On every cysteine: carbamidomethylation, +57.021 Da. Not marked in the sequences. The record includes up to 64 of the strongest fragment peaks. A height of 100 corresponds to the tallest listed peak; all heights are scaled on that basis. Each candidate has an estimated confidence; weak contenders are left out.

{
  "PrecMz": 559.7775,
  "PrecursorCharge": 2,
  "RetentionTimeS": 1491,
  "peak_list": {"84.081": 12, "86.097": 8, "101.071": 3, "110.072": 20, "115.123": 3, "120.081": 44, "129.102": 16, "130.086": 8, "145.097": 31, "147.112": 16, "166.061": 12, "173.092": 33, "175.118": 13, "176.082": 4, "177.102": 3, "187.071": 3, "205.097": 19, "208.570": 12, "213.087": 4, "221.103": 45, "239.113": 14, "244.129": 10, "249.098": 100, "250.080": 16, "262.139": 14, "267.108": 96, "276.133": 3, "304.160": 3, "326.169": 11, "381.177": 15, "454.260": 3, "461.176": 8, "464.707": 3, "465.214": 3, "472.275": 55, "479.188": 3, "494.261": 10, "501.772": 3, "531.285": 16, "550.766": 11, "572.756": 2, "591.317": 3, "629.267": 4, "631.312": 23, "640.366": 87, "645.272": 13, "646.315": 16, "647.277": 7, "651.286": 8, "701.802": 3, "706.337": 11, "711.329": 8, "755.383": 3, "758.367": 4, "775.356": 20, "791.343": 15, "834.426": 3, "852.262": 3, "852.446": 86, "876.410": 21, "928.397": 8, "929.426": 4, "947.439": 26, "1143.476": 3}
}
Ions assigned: 249.098 is b2-H2O; 267.108 is b2; 640.366 is y6; 852.446 is y8; 472.275 is y4; 110.072 is Imm-H; 129.102 is y1-H2O; 147.112 is y1; 381.177 is int PDPA; 239.113 is a2; 262.139 is y2; 84.081 is Imm-K-NH3; 550.766 is parent-H2O²⁺; 326.169 is int PLD; 494.261 is int PAPLD; 244.129 is y2-H2O; 130.086 is y1-NH3; 86.097 is Imm-L/I; 461.176 is b4-H2O; 647.277 is b6; 213.087 is int PD; 629.267 is b6-H2O; 479.188 is b4; 454.260 is y4-H2O; 591.317 is int PDPAPL
Interpretation: EHPDPAPLDK [99%]
Elemental formula: C49H75N13O17 | Intensity explained: 57% | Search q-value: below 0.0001 | Protein match: Chromosome partitioning protein ParA (RAM_30820, A0A9R0UB96) | Protein positions: 59-68 | Neutral mass: 1117.540 Da | Order taken from the database: E1-H2, P3-D4, P5-A6, P7-L8
Probably mixed in: TAATEDGGLER, charge 2, m/z 560.27; its peaks: 173.092 is b2; 175.118 is y1; 304.160 is y2; 531.285 is y5; 646.315 is y6; 775.356 is y7; 876.410 is y8; 947.439 is y9

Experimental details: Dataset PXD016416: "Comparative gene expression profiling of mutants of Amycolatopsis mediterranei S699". Sample from Amycolatopsis mediterranei S699. Experimental condition: material: cells. Cleavage enzyme: trypsin. These spectra were measured on Q Exactive.